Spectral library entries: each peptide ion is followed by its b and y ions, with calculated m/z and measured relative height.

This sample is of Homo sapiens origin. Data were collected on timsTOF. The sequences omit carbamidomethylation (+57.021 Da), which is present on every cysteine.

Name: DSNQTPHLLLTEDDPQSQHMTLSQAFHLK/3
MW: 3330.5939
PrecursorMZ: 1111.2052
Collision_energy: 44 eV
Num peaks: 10
397.256 68 y3
830.452 39 y7
876.946 49 y15 2+
946.437 61 b17 2+
1006.495 34 b9
1044.584 20 y9
1163.560 24 y20 2+
1220.627 100 b11
1312.683 9 y11
1444.224 25 y25 2+

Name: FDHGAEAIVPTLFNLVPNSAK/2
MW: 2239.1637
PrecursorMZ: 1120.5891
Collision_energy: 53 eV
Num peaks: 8
457.183 71 b4
516.278 100 y5
528.220 20 b5
728.300 84 b7
841.384 86 b8
940.452 48 b9
1037.505 83 b10
1300.726 36 y12

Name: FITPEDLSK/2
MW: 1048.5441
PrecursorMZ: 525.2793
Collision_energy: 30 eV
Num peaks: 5
261.160 68 b2
588.303 55 b5
688.351 100 y6
789.399 60 y7
902.483 86 y8

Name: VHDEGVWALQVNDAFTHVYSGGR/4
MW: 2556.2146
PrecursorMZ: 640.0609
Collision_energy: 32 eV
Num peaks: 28
237.135 35 b2
352.162 36 b3
376.194 60 y4
412.190 35 b7 2+
438.720 54 y8 2+
447.709 46 b8 2+
504.251 30 b9 2+
538.226 27 b5
539.257 37 y5
547.773 34 y10 2+
605.286 42 y11 2+
637.294 88 b6
638.326 37 y6
662.307 34 y12 2+
711.842 100 y13 2+
767.868 30 b14 2+
775.385 13 y7
775.871 54 y14 2+
823.373 25 b7
832.413 36 y15 2+
867.932 39 y16 2+
876.432 46 y8
894.410 66 b8
1007.495 32 b9
1010.505 30 y18 2+
1023.501 15 y9
1094.538 31 y10
1135.553 34 b10

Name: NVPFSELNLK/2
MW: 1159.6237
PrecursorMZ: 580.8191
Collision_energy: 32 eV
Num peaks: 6
374.240 71 y3
487.324 91 y4
616.366 22 y5
703.398 100 y6
850.467 76 y7
947.520 45 y8

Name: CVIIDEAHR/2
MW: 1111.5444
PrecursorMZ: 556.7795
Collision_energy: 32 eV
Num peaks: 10
260.106 37 b2
373.190 29 b3
383.215 42 y3
486.274 42 b4
512.258 31 y4
627.284 60 y5
740.369 67 y6
853.453 100 y7
938.440 20 b8
952.521 45 y8

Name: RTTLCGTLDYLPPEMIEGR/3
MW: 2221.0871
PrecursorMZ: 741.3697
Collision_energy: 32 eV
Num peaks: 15
464.731 87 y8 2+
472.288 30 b4
509.753 89 b9 2+
605.308 56 y5
632.318 97 b5
734.350 59 y6
790.388 79 b7
831.403 21 y7
903.472 45 b8
928.456 100 y8
931.463 25 b16 2+
932.453 32 y16 2+
1018.499 18 b9
1181.562 18 b10
1294.646 44 b11

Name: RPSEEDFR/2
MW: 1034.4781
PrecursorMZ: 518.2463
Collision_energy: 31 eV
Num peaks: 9
322.187 41 y2
470.236 29 b4
566.257 16 y4
599.278 13 b5
695.299 28 y5
714.305 100 b6
782.332 10 y6
861.374 20 b7
879.384 23 y7

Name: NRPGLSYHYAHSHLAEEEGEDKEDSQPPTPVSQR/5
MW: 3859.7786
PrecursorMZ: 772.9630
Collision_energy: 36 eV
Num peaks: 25
293.669 34 y5 2+
390.210 61 y3
392.719 48 y7 2+
441.246 40 y8 2+
489.278 16 y4
538.310 42 b5
544.767 44 b9 2+
580.286 72 b10 2+
586.331 100 y5
625.342 5 b6
687.378 41 y6
692.331 37 b12 2+
760.861 20 b13 2+
784.431 55 y7
788.405 18 b7
881.484 49 y8
917.443 11 b16 2+
981.964 57 b17 2+
1009.543 9 y9
1046.485 32 b18 2+
1074.996 42 b19 2+
1078.983 29 y19 2+
1088.527 20 b9
1114.501 39 y20 2+
1139.517 51 b20 2+

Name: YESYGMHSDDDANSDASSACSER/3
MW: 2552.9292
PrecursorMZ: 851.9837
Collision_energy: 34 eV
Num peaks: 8
551.224 48 y4
709.293 100 y6
743.265 73 b13 2+
786.781 89 b14 2+
796.325 69 y7
844.294 68 b15 2+
867.362 37 y8
879.813 99 b16 2+

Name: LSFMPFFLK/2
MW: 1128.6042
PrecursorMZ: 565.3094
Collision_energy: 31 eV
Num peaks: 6
407.265 90 y3
554.334 41 y4
651.386 100 y5
782.427 48 y6
929.495 40 y7
1016.527 10 y8

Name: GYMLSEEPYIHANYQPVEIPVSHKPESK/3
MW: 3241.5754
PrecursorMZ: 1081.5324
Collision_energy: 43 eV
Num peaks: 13
352.133 81 b3
460.240 62 y4
504.777 61 y9 2+
552.249 36 b5
681.291 33 b6
723.901 73 y13 2+
725.394 63 y6
810.334 39 b7
1008.547 40 y9
1087.074 48 y19 2+
1118.025 45 b19 2+
1281.653 100 y22 2+
1389.690 85 y24 2+